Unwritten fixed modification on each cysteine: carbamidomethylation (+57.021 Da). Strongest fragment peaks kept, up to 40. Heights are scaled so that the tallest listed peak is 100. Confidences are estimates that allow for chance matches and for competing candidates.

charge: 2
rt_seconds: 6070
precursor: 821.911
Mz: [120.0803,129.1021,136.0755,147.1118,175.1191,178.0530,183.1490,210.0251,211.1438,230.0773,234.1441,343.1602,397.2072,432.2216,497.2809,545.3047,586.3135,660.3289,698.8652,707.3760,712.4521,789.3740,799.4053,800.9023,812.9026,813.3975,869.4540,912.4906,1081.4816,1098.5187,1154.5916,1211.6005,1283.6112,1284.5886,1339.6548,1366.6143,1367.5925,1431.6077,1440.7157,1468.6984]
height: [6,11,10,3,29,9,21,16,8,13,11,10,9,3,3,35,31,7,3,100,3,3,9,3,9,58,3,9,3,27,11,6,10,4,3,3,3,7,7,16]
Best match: NDLENQLRDIQER [very high]
Modified residues: none; Chemical formula: C66H111N23O26; Calculated mass: 1641.8071 Da; Bonds covered: 8 of 12; Stretches of unproven order: N1-D2, N5-R8
Identified fragments: y11^2+ at 707.3760 | prec-NH3^2+ at 813.3975 | y4 at 545.3047 | y9^2+ at 586.3135 | y1 at 175.1191 | b9 at 1098.5187 | b12 at 1468.6984 | b2 at 230.0773 | y9-NH3 at 1154.5916 | b3 at 343.1602 | y6-NH3 at 799.4053 | prec-H2O^2+ at 812.9026 | y7-NH3 at 912.4906 | y5 at 660.3289 | a12 at 1440.7157 | b10 at 1211.6005 | y3 at 432.2216 | b11 at 1339.6548 | b9-NH3 at 1081.4816 | y11-NH3^2+ at 698.8652

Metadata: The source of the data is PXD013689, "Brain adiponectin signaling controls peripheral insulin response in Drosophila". Species of origin: Drosophila melanogaster. Anti-Myc µMACS immunoprecipitation from whole larval lysate, SDS elution, trypsin digestion, nanoLC-MS/MS on EASY-nLC 1000 with Q Exactive Plus; Mascot/Proline identification, spectral-count quantification with an edgeR negative-binomial test. The sample: material: whole larvae lysate; extract: anti-Myc immunoprecipitation. Proteins were digested with trypsin.